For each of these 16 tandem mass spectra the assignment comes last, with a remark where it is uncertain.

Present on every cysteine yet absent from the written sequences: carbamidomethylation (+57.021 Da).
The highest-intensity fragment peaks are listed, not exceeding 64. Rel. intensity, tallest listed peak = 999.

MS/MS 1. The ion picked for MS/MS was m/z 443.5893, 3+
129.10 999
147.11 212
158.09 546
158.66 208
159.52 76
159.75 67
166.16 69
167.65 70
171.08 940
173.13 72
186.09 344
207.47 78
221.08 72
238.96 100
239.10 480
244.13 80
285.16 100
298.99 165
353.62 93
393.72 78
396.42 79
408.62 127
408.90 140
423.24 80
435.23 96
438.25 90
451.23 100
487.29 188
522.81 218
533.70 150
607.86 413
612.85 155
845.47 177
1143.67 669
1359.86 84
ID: NAVAKGDVDKALK
Conf.: 99%
Modified residues: none
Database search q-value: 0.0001
Observed mass: 1327.746 Da
Peak assignments:
- y1-H2O, 129.10
- y1, 147.11
- a2, 158.09
- b2, 186.09
- b3, 285.16
- y8 2+, 423.24
- y9 2+, 487.29
- y10 2+, 522.81
- y12 2+, 607.86
- y8, 845.47
- y11, 1143.67

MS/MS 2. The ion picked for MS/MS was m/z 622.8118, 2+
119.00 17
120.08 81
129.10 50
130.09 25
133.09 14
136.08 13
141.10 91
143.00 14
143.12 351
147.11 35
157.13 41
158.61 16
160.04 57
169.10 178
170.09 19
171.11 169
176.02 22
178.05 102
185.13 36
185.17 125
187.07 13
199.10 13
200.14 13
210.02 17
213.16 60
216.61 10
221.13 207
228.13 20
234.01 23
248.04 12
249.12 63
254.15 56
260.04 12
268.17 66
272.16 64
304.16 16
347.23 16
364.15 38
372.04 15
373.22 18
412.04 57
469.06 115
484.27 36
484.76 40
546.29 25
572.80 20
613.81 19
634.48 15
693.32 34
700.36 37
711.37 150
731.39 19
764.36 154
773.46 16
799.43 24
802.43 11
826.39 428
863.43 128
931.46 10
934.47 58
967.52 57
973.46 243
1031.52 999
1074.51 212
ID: GITFDSGGYSIK
Conf.: 99%
Modified residues: none
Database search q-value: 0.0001
Observed mass: 1243.609 Da
Peak assignments:
- F immonium, 120.08
- y1-H2O, 129.10
- y1-NH3, 130.09
- Y immonium, 136.08
- a2, 143.12
- y1, 147.11
- b2, 171.11
- b3-H2O, 254.15
- b3, 272.16
- y6-NH3 2+, 304.16
- y3, 347.23
- int TFD, 364.15
- prec-H2O 2+, 613.81
- y7, 711.37
- y8, 826.39
- y9, 973.46
- y10, 1074.51

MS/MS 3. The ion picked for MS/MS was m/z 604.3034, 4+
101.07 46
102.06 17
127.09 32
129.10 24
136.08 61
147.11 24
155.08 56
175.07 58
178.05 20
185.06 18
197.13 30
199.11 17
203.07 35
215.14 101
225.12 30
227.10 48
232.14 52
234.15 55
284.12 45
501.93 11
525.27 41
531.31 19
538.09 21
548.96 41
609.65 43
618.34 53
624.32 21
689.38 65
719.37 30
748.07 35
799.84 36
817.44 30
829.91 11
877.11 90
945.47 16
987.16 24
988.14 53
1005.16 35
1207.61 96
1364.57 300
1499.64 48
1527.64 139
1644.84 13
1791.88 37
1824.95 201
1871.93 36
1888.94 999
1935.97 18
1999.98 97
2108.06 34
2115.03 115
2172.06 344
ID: ELGPEPM[+15.9949]AAAYVQPSRRPTDGR
Conf.: 90%
Modified residues: oxidation on M7
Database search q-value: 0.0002
Observed mass: 2413.184 Da
Peak assignments:
- Q immonium, 101.07
- a1, 102.06
- int GP-CO, 127.09
- Y immonium, 136.08
- int GP, 155.08
- int PT, 199.11
- a2, 215.14
- b2-H2O, 225.12
- int PE, 227.10
- y2, 232.14
- int GPE, 284.12
- y14 3+, 525.27
- y15 3+, 548.96
- y15, 1644.84
- y16, 1791.88
- y17-CH4SO, 1824.95
- y17-NH3, 1871.93
- y17, 1888.94
- y18-H2O, 1999.98
- y20-CH4SO, 2108.06
- y19, 2115.03
- y20, 2172.06

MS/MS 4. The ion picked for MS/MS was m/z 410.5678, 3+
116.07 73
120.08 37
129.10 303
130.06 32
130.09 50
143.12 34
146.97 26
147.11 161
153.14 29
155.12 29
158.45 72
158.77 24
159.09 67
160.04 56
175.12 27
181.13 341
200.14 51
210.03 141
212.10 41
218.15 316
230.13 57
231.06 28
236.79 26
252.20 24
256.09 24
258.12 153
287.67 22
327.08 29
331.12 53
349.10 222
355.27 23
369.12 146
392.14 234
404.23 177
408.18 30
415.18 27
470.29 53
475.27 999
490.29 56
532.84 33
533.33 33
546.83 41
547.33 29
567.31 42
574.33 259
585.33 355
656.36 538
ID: KLIDDAVAWAK
Conf.: 99%
Modified residues: none
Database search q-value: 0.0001
Observed mass: 1228.682 Da
Peak assignments:
- y1-H2O, 129.10
- y1-NH3, 130.09
- y1, 147.11
- W immonium, 159.09
- y2-H2O, 200.14
- y2, 218.15
- int AW-CO, 230.13
- int DD, 231.06
- int AW, 258.12
- y5 2+, 287.67
- b3, 355.27
- y3, 404.23
- int IDDA, 415.18
- b4, 470.29
- y4, 475.27
- b5-H2O, 567.31
- y5, 574.33
- b5, 585.33
- b6, 656.36

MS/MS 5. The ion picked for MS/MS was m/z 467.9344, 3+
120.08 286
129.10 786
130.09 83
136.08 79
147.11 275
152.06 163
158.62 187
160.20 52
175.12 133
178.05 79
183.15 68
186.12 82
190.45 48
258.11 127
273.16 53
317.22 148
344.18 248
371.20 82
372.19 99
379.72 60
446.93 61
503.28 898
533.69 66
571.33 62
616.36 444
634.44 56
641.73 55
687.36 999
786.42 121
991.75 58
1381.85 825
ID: M[+15.9949]LRGVNVLADAVK
Conf.: 99%
Modified residues: oxidation on M1
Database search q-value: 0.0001
Observed mass: 1400.781 Da
Peak assignments:
- y1-H2O, 129.10
- y1-NH3, 130.09
- y1, 147.11
- int ADA, 258.11
- y3, 317.22
- b6 2+, 344.18
- y5, 503.28
- y11 2+, 571.33
- y6, 616.36
- b6, 687.36
- b7, 786.42

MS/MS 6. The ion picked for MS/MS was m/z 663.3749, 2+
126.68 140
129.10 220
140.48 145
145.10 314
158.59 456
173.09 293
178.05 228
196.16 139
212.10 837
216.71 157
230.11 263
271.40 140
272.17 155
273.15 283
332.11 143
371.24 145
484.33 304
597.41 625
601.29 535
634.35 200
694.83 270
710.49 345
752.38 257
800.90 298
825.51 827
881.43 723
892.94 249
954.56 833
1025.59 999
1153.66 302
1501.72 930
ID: ATGAAEDLLIVRP
Conf.: 99%
Modified residues: none
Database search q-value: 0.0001
Observed mass: 1324.735 Da
Peak assignments:
- a2, 145.10
- b2, 173.09
- b3-H2O, 212.10
- b3, 230.11
- y2, 272.17
- y3, 371.24
- y4, 484.33
- y5, 597.41
- y6, 710.49
- y7, 825.51
- y8, 954.56
- y9, 1025.59
- y11, 1153.66

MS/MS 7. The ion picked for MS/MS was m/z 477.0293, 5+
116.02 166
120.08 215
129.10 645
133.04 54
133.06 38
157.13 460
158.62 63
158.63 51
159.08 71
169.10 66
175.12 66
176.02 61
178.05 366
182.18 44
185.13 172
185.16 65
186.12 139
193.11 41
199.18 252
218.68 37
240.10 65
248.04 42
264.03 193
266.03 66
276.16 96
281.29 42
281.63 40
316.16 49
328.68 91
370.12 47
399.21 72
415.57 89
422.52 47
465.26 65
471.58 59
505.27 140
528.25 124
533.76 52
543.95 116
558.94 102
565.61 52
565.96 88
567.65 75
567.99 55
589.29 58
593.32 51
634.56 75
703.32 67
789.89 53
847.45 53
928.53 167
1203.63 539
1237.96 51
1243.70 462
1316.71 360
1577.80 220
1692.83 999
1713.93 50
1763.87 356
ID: AIASDCADGM[+15.9949]TKLIFDKESHR
Conf.: 90%
Modified residues: oxidation on M10
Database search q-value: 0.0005
Observed mass: 2380.110 Da
Peak assignments:
- F immonium, 120.08
- C(cam) immonium, 133.04
- a2, 157.13
- y1, 175.12
- b2, 185.13
- y5 2+, 328.68
- y3, 399.21
- y4, 528.25
- y13, 1577.80
- y14, 1692.83
- y15, 1763.87

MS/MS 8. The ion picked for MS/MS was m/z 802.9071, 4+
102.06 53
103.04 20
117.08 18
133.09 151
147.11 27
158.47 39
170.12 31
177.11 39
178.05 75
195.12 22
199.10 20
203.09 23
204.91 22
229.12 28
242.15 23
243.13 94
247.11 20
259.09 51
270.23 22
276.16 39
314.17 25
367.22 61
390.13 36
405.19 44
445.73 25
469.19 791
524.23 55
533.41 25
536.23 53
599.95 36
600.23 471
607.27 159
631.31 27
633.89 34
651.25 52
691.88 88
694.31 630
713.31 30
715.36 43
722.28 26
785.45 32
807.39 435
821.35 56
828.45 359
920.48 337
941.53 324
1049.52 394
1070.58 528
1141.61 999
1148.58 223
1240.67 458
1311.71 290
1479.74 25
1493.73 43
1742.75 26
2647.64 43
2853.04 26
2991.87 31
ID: [+42.0106]-SITKDQIIEAVAAM[+15.9949]SVMDVVELISAMEEK
Conf.: 80%
Runners-up: [+42.0106]-SITKDQIIEAVAAMSVM[+15.9949]DVVELISAMEEK, probability 15%
Observed mass: 3207.599 Da
Peak assignments for the leading candidate:
- a1, 102.06
- y1, 147.11
- int AM, 203.09
- int VE, 229.12
- int QI, 242.15
- b2, 243.13
- int EE, 259.09
- y2, 276.16
- int IEA, 314.17
- int MEE, 390.13
- y3, 405.19
- y5, 607.27
- b13 2+, 691.88
- y6, 694.31
- b6, 715.36
- y7, 807.39
- b7, 828.45
- y8, 920.48
- b8, 941.53
- y9, 1049.52
- b9, 1070.58
- b10, 1141.61
- y10, 1148.58
- b11, 1240.67
- b12, 1311.71
- y13, 1493.73

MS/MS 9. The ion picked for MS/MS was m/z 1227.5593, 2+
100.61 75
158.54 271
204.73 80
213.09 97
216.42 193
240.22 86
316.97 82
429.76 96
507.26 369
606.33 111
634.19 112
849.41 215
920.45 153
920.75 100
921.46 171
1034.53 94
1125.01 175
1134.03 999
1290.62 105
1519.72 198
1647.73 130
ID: STPDFSTAENNQELANEVSCLK
Conf.: 60%
Observed mass: 2453.104 Da
Peak assignments:
- y4, 507.26
- y5, 606.33
- y7, 849.41
- y8, 920.45
- y8 isotope, 921.46
- y20-NH3 2+, 1125.01
- y11, 1290.62

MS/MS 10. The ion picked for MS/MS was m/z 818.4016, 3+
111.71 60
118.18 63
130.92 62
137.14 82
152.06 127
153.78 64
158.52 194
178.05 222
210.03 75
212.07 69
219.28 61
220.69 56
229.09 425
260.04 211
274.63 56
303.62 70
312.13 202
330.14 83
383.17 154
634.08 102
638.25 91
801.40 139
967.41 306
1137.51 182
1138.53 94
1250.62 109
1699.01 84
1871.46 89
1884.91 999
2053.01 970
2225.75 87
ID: NNTAPAPWTYDNIAYMKNQLK
Conf.: 90%
Modified residues: none
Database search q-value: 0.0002
Observed mass: 2452.183 Da
Peak assignments:
- b2-NH3, 212.07
- b2, 229.09
- b3-H2O, 312.13
- b3, 330.14
- b4-H2O, 383.17
- y13 2+, 801.40
- y15, 1884.91
- y17, 2053.01

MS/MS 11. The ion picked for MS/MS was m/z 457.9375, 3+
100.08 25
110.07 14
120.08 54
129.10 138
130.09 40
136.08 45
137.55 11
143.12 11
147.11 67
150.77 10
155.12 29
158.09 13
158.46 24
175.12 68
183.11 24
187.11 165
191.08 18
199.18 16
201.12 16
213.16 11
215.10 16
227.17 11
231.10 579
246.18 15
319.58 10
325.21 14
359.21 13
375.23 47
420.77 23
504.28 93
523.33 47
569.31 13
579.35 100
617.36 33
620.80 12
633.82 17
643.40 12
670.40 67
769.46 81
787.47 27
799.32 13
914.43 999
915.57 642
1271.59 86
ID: DVNKKGIIELSR
Conf.: 99%
Modified residues: none
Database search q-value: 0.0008
Observed mass: 1370.791 Da
Peak assignments:
- y1-NH3, 158.09
- y1, 175.12
- a2, 187.11
- b2, 215.10
- y3, 375.23
- y4, 504.28
- y10 2+, 579.35
- y5, 617.36
- y7-H2O, 769.46
- y7, 787.47
- y8, 915.57

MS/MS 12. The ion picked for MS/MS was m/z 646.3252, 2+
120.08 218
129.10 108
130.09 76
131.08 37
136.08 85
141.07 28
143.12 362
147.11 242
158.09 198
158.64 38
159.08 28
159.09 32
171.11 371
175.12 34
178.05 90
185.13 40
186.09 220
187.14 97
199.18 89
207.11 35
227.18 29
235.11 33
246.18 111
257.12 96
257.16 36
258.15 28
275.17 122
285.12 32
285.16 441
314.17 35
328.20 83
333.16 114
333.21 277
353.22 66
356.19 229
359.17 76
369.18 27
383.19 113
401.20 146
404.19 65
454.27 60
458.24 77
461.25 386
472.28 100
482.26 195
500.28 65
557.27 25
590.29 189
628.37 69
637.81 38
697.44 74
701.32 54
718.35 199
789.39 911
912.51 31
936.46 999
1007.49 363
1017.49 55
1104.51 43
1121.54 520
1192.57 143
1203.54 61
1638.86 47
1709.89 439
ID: VANAFAQEWQK
Conf.: 99%
Modified residues: none
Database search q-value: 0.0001
Observed mass: 1290.636 Da
Peak assignments:
- F immonium, 120.08
- y1-H2O, 129.10
- y1-NH3, 130.09
- a2, 143.12
- y1, 147.11
- int AN-CO, 158.09
- W immonium, 159.09
- b2, 171.11
- int AN, 186.09
- int ANA, 257.12
- a3, 257.16
- y2-NH3, 258.15
- y2, 275.17
- b3, 285.16
- a4, 328.20
- int NAF, 333.16
- b4, 356.19
- int ANAF, 404.19
- y3, 461.25
- b6-NH3, 557.27
- y4, 590.29
- prec-NH3 2+, 637.81
- y5-NH3, 701.32
- y5, 718.35
- y6, 789.39
- y7, 936.46
- y8, 1007.49
- y9-NH3, 1104.51
- y9, 1121.54
- y10, 1192.57

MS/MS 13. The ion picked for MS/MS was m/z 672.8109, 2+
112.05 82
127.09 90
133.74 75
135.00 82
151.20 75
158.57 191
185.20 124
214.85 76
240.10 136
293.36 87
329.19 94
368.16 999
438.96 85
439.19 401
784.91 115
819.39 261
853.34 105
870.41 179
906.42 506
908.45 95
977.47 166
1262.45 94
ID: [-17.0265]-QQQASTTSNSGPR
Conf.: 90%
Modified residues: cyclisation to pyroglutamate on the N-terminus
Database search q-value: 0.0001
Observed mass: 1343.607 Da
Peak assignments:
- b2, 240.10
- y3, 329.19
- b3, 368.16
- b4, 439.19
- y8, 819.39
- y9, 906.42
- y10, 977.47

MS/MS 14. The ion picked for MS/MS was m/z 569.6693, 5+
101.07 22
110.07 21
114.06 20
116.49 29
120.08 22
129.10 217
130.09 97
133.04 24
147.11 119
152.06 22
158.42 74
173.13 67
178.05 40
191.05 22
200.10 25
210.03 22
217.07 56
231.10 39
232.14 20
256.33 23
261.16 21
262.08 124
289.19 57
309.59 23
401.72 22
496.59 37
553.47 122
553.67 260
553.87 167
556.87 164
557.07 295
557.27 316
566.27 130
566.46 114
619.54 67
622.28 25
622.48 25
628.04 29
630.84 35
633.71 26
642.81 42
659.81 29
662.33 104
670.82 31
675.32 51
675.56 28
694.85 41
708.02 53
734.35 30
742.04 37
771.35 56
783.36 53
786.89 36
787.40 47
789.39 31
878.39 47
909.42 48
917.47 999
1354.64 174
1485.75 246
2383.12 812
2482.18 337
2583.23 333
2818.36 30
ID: M[+15.9949]NTVCTHCQAINRIPDDRIEDAAK
Conf.: 90%
Modified residues: oxidation on M1
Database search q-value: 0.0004
Observed mass: 2843.310 Da
Peak assignments:
- Q immonium, 101.07
- H immonium, 110.07
- y1-H2O, 129.10
- y1-NH3, 130.09
- C(cam) immonium, 133.04
- y1, 147.11
- int QA, 200.10
- b2, 262.08
- y3, 289.19
- y7 2+, 401.72
- prec-CH4SO 5+, 556.87
- prec-CH4SO 5+ isotope, 557.07
- prec-CH4SO 5+ 2nd isotope, 557.27
- prec-NH3 5+, 566.27
- prec-NH3 5+ isotope, 566.46
- y17 3+, 662.33
- y18 3+, 708.02
- b19 3+, 771.35
- y8, 917.47
- y20, 2383.12
- y21, 2482.18
- y22, 2583.23

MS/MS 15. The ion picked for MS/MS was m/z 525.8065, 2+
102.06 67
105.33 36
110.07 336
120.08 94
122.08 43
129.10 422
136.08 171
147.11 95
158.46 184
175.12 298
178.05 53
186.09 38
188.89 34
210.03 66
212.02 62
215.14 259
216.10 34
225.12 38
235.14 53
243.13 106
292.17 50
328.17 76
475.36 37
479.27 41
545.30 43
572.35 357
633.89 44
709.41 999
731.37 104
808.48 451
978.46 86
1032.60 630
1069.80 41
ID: ELVHNVALR
Conf.: 98%
Modified residues: none
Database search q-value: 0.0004
Observed mass: 1049.598 Da
Peak assignments:
- a1, 102.06
- H immonium, 110.07
- y1, 175.12
- a2, 215.14
- b2-H2O, 225.12
- b2, 243.13
- b4, 479.27
- y5, 572.35
- y6, 709.41
- y7, 808.48

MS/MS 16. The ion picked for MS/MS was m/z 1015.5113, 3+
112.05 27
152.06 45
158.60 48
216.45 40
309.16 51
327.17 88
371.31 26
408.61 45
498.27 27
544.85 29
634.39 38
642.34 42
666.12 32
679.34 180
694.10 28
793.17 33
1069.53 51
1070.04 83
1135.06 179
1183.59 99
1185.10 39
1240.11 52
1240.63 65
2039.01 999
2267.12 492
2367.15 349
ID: [-17.0265]-QQPTQLVEVPWNEQTPEQRQQTLQR
Conf.: 60%
Observed mass: 3043.512 Da
Peak assignments:
- a3, 309.16
- int QPT, 327.17
- y10 2+, 642.34
- b6, 679.34
- y17 2+, 1069.53
- y17 2+ isotope, 1070.04
- y19 2+, 1183.59
- y16, 2039.01
- y18, 2267.12

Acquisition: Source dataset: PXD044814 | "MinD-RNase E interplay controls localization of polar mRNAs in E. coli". Species: Escherichia coli. The sample was digested using trypsin. Run on Q Exactive Plus. Where isotope peaks gave a fragment's charge, it was converted to its singly charged m/z.